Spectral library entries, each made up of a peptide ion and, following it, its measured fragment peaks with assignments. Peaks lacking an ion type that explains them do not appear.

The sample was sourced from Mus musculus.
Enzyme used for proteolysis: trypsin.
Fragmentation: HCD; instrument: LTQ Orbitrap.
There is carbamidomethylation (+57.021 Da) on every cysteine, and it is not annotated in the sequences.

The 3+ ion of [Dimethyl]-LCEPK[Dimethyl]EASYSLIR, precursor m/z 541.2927
114.128 754 a1
136.075 60 immonium Y
158.091 50 y1-NH3
175.119 241 y1
254.186 25 int PK[Dimethyl]
262.085 65 int CE-CO
271.176 24 y2-NH3
288.203 171 y2
290.079 47 int CE
431.193 25 b3
543.260 46 int CEPK[Dimethyl]
547.814 40 y9^2+
587.332 59 y10-H2O^2+
596.341 999 y10^2+
651.858 41 y11-H2O^2+
652.350 25 y11-NH3^2+
731.876 37 y12-H2O^2+
732.366 57 y12-NH3^2+
738.418 60 y6
740.878 670 y12^2+
809.446 95 y7
938.499 159 y8
1094.612 25 y9
1191.675 127 y10
Conf.: 0.90

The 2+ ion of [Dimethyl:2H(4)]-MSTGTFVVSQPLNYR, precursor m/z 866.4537
120.080 16 immonium F
136.109 999 a1
137.111 19 a1 isotope
158.091 15 y1-NH3
175.119 80 y1
211.143 16 int PL
223.140 17 a2
233.129 24 b2-H2O
251.137 52 b2
321.154 16 y2-NH3
325.187 54 int PLN
334.173 15 b3-H2O
338.182 27 y2
352.183 20 b3
409.207 35 b4
435.196 34 y3-NH3
452.226 23 y3
488.253 27 int PLNY
492.244 113 b5-H2O
510.255 54 b5
639.314 57 b6-H2O
645.337 88 y5-NH3
657.322 50 b6
662.363 145 y5
756.388 34 b7
773.390 20 y6-NH3
790.421 29 y6
877.454 149 y7
976.522 165 y8
1075.588 103 y9
1222.660 91 y10
1323.705 32 y11
1380.734 45 y12
1481.774 65 y13
1550.790 47 y14-H2O
1568.811 479 y14
Conf.: 0.90